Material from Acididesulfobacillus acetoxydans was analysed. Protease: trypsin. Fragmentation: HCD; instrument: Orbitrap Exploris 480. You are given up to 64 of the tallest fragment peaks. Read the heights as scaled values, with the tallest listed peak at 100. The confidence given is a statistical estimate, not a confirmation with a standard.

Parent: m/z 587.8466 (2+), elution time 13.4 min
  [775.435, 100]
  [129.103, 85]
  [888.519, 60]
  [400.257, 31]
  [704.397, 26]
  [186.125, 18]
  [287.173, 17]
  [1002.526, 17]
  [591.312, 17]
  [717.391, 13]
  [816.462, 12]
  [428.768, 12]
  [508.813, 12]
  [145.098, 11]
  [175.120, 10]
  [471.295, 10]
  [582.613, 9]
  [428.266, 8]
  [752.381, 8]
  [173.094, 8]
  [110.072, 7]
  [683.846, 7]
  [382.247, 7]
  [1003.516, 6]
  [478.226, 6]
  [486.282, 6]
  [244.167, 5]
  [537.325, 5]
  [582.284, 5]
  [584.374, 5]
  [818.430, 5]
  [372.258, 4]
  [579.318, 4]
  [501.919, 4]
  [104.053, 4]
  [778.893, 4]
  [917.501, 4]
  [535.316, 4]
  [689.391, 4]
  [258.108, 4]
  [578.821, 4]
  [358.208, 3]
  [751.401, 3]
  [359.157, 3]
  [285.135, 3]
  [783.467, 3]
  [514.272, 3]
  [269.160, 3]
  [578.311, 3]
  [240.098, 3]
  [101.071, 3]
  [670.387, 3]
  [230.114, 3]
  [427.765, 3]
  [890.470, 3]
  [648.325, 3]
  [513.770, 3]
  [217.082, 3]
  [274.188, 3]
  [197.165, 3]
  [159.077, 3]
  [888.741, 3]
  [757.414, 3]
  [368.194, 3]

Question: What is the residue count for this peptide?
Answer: It contains 11 residues.

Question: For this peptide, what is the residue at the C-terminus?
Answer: That is serine (S).

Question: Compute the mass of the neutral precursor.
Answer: M = (m/z − 1.00728) × 2 = 1173.679 Da.

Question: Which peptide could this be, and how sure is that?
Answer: TGKIAILRSES
Probability: 0.99

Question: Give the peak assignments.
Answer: b2 159.077; internal-GK 186.125; y2-H2O 217.082; b3-H2O 269.160; b3 287.173; b4-H2O 382.247; b4 400.257; b5 471.295; y4 478.226; y9^2+ 508.813; b10^2+ 535.316; y10^2+ 537.325; b6 584.374; y5 591.312; y6 704.397; y7-H2O 757.414; y7 775.435; y8 888.519
Another precursor seems to contribute: TAGEVQTLAER, 2+, precursor 587.81. Ions: b2 173.094; y1 175.120; b3 230.114; b4 359.157; y6 717.391; y7 816.462; y9 1002.526